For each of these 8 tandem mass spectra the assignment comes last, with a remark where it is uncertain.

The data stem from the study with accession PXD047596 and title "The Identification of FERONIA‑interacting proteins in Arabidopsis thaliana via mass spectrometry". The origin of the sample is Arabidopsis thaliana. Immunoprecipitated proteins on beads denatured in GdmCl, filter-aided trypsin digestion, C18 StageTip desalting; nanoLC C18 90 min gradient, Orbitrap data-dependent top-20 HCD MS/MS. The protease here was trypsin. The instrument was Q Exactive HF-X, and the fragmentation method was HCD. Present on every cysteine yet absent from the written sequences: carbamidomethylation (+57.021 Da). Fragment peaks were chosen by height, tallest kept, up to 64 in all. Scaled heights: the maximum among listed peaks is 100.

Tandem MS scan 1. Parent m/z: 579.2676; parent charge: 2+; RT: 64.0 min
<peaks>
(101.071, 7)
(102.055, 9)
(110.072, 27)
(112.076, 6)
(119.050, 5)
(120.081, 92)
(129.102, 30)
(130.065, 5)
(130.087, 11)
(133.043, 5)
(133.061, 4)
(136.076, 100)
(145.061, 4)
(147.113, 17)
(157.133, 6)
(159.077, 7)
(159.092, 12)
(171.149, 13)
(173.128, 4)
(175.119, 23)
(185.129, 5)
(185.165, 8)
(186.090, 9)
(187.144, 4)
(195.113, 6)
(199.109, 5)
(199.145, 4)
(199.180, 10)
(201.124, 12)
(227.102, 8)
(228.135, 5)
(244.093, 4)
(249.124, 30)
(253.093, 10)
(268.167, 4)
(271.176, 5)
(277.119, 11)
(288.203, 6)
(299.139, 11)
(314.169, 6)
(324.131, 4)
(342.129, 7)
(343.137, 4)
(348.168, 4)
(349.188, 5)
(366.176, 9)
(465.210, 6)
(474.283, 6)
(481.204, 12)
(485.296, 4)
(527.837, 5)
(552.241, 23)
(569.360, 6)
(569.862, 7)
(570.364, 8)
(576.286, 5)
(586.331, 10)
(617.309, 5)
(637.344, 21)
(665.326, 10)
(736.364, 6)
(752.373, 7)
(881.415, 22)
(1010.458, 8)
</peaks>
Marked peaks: 175.119 -> y1; 288.203 -> y2; 474.283 -> y3; 637.344 -> y4; 752.373 -> y5; 881.415 -> y6; 1010.458 -> y7; 277.119 -> b2; 271.176 -> y2-NH3; 249.124 -> a2; 102.055 -> imm(E); 120.081 -> imm(F); 136.076 -> imm(Y); 159.092 -> imm(W)
Candidate sequences: {"FEEDYWIR": "99%"}
Mods: none; Molecular formula: C55H72N12O16; Explained intensity: 47%; Cleavages seen: 7 of 7

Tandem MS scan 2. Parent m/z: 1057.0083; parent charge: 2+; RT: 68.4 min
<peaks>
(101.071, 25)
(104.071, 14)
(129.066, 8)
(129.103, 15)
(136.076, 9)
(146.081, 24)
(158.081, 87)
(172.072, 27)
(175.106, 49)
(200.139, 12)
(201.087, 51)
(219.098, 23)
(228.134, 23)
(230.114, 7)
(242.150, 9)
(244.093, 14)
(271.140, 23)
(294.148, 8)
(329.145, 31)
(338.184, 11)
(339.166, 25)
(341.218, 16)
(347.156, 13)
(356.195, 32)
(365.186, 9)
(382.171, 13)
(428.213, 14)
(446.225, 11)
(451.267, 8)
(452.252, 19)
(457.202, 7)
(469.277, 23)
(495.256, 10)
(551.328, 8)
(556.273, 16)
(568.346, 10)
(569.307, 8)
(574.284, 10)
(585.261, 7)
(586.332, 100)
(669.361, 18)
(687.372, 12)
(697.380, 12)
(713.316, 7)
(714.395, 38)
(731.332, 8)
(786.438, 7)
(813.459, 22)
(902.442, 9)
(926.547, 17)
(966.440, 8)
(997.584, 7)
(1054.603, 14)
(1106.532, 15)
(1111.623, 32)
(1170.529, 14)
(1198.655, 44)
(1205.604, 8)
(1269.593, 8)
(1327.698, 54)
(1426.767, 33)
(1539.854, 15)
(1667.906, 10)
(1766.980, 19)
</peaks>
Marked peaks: 294.148 -> y2; 365.186 -> y3; 966.440 -> y9; 1170.529 -> y11; 1269.593 -> y12; 731.332 -> b8; 129.103 -> y1-H2O; 902.442 -> y9-CH4SO; 1106.532 -> y11-CH4SO; 1205.604 -> y12-CH4SO; 457.202 -> b6-H2O; 585.261 -> b7-H2O; 713.316 -> b8-H2O; 101.071 -> imm(Q)
Candidate sequences: {"SGTGATQQIVGFGAACELAM[Oxidation]K": "90%"}
Mods: oxidation on M20; Molecular formula: C88H145N25O31S2; Explained intensity: 12%; Cleavages seen: 6 of 20

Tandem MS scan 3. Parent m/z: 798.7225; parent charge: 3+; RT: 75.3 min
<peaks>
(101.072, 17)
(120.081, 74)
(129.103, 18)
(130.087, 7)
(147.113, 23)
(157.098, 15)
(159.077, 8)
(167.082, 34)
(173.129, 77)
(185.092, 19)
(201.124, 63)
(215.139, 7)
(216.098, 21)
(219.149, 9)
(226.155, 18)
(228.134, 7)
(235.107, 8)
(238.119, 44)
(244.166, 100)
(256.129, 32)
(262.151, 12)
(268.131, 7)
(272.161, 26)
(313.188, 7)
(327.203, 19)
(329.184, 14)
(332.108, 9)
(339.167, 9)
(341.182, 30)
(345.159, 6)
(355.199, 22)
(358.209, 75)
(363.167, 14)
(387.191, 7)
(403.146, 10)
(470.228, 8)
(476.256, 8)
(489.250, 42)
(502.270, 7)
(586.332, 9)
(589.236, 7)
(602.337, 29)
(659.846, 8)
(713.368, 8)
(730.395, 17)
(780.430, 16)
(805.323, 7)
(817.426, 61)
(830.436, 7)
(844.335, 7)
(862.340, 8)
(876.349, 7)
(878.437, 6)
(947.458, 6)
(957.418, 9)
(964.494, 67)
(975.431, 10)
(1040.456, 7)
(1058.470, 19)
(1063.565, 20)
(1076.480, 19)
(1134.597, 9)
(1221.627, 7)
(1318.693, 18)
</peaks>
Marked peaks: 147.113 -> y1; 244.166 -> y2; 358.209 -> y3; 489.250 -> y4; 602.337 -> y5; 730.395 -> y6; 817.426 -> y7; 964.494 -> y8; 1063.565 -> y9; 1134.597 -> y10; 1221.627 -> y11; 1318.693 -> y12; 659.846 -> y12++; 201.124 -> b2; 272.161 -> b3; 805.323 -> b8; 862.340 -> b9; 975.431 -> b10; 1076.480 -> b11; 129.103 -> y1-H2O; 130.087 -> y1-NH3; 226.155 -> y2-H2O; 713.368 -> y6-NH3; 947.458 -> y8-NH3; 341.182 -> b4-H2O; 470.228 -> b5-H2O; 844.335 -> b9-H2O; 957.418 -> b10-H2O; 1058.470 -> b11-H2O; 173.129 -> a2; 157.098 -> int PS-CO; 159.077 -> int AS; 167.082 -> int PS-H2O; 185.092 -> int PS; 215.139 -> int LT; 216.098 -> int SQ; 235.107 -> int FS; 238.119 -> int PSA-H2O; 256.129 -> int PSA; 329.184 -> int SQI; 332.108 -> int SED; 345.159 -> int FSQ-H2O; 355.199 -> int PSAV; 363.167 -> int FSQ; 387.191 -> int DGLT; 403.146 -> int ASED; 502.270 -> int PSAVF; 101.072 -> imm(Q); 120.081 -> imm(F)
Candidate sequences: {"SLASEDSDGLTPSAVFSQIMNPK": "99%"}
Mods: none; Molecular formula: C102H164N26O38S; Explained intensity: 90%; Cleavages seen: 17 of 22

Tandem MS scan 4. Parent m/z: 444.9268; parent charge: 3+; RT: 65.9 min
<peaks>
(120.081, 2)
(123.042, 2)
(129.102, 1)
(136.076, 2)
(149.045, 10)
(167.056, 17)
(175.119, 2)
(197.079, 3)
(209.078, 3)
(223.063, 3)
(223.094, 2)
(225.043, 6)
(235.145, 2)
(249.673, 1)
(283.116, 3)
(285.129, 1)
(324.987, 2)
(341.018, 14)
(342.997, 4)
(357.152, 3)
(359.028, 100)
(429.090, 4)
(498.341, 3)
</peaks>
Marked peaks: 175.119 -> y1; 498.341 -> y4; 249.673 -> y4++
Candidate sequences: {"EQHDVLLPLIR": "60%"}

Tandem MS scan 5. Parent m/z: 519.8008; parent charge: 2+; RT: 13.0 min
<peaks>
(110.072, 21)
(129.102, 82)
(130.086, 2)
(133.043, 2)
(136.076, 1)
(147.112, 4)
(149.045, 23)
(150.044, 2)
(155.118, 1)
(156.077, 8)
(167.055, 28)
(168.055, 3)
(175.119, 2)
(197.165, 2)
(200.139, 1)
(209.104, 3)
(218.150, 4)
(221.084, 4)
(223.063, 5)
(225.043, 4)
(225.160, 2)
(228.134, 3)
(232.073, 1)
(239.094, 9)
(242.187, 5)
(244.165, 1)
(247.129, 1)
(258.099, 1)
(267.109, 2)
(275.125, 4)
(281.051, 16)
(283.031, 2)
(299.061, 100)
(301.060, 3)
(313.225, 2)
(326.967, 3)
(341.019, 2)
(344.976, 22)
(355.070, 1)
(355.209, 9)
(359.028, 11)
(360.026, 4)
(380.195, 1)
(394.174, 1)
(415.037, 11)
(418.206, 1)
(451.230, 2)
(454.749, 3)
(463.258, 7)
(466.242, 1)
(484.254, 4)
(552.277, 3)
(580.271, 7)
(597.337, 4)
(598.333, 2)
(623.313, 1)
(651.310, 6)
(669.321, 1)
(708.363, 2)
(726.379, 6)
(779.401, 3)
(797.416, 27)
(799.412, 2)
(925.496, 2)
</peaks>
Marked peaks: 147.112 -> y1; 218.150 -> y2; 355.209 -> y3; 484.254 -> y4; 597.337 -> y5; 726.379 -> y6; 797.416 -> y7; 463.258 -> y8++; 242.187 -> b2; 313.225 -> b3; 129.102 -> y1-H2O; 130.086 -> y1-NH3; 200.139 -> y2-H2O; 466.242 -> y4-H2O; 708.363 -> y6-H2O; 779.401 -> y7-H2O; 454.749 -> y8-NH3++; 225.160 -> b2-NH3; 380.195 -> int IEH; 451.230 -> int IEHA; 110.072 -> imm(H)
Candidate sequences: {"LKAEIEHAK": "99%"}
Mods: none; Molecular formula: C46H79N13O14; Explained intensity: 38%; Cleavages seen: 8 of 8

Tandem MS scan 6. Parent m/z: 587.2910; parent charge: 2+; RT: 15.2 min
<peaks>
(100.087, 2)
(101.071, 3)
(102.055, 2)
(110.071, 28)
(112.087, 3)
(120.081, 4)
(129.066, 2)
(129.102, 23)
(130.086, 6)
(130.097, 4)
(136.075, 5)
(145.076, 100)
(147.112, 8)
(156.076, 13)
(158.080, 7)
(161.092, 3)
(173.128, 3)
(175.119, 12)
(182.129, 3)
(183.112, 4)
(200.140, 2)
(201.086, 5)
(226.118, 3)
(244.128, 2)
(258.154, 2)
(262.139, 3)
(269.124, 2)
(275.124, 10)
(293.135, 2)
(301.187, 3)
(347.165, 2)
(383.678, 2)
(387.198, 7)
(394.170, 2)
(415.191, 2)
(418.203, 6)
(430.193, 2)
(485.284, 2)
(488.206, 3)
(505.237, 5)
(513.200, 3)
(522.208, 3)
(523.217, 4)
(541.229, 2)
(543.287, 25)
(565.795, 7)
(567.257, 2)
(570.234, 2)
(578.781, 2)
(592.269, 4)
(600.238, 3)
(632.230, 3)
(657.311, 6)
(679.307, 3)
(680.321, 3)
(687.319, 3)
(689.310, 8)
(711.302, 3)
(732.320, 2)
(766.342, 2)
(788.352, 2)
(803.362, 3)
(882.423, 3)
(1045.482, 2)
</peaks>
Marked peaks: 147.112 -> y1; 262.139 -> y2; 882.423 -> y7; 1045.482 -> y8; 129.102 -> y1-H2O; 130.086 -> y1-NH3; 244.128 -> y2-H2O; 505.237 -> b8-H2O++; 578.781 -> p-NH3++; 136.075 -> imm(Y)
Candidate sequences: {"KYDKYDVDK": "90%"}
Mods: none; Molecular formula: C53H80N12O18; Explained intensity: 15%; Cleavages seen: 4 of 8; Species: Arabidopsis thaliana

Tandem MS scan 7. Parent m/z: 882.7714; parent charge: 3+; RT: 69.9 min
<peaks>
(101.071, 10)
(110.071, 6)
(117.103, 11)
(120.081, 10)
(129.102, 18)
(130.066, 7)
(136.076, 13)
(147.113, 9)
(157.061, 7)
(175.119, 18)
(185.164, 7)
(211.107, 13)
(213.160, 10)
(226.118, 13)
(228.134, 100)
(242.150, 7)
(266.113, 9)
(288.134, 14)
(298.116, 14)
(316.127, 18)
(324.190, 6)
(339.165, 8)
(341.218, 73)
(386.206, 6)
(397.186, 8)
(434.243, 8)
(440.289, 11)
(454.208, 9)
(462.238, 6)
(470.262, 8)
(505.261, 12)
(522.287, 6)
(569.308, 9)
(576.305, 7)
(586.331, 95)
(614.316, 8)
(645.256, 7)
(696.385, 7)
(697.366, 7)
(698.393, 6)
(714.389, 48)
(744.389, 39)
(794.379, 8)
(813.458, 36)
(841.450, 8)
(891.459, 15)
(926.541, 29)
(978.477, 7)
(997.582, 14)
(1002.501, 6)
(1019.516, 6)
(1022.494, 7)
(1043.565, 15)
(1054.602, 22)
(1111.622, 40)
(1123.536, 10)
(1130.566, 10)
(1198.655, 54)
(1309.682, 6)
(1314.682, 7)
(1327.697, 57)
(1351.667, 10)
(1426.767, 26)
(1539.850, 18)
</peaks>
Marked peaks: 175.119 -> y1; 698.393 -> y6; 1043.565 -> y9; 522.287 -> y9++; 1314.682 -> y12; 226.118 -> b2-H2O; 110.071 -> imm(H); 120.081 -> imm(F); 136.076 -> imm(Y)
Candidate sequences: {"DKPDYLATVDVDPSSPTFSSVIHR": "60%"}

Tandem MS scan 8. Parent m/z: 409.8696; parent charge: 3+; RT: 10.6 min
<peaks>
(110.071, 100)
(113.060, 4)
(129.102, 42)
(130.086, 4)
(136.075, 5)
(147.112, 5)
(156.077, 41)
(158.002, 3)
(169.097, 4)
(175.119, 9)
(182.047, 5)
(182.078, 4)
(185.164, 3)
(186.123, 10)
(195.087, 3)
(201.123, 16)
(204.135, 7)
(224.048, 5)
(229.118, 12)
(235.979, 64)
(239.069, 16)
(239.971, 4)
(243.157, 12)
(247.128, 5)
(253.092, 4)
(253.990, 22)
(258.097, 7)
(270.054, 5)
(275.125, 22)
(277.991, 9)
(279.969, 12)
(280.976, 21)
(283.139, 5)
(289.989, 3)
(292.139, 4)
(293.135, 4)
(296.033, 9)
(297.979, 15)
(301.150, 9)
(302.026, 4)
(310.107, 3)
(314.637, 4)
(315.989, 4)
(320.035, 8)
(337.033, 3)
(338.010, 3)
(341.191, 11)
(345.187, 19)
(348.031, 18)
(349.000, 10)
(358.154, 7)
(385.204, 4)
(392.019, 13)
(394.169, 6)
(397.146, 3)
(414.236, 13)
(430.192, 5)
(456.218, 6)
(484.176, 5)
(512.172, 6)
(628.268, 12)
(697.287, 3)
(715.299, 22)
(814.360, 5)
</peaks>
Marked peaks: 147.112 -> y1; 204.135 -> y2; 341.191 -> y3; 456.218 -> y4; 628.268 -> y6; 314.637 -> y6++; 715.299 -> y7; 358.154 -> y7++; 814.360 -> y8; 186.123 -> b2; 301.150 -> b3; 414.236 -> b4; 129.102 -> y1-H2O; 130.086 -> y1-NH3; 697.287 -> y7-H2O; 169.097 -> b2-NH3; 283.139 -> b3-H2O; 110.071 -> imm(H)
Candidate sequences: {"GKDLVSGDDHGK": "99%"}
Mods: none; Molecular formula: C50H82N16O20; Explained intensity: 36%; Cleavages seen: 9 of 11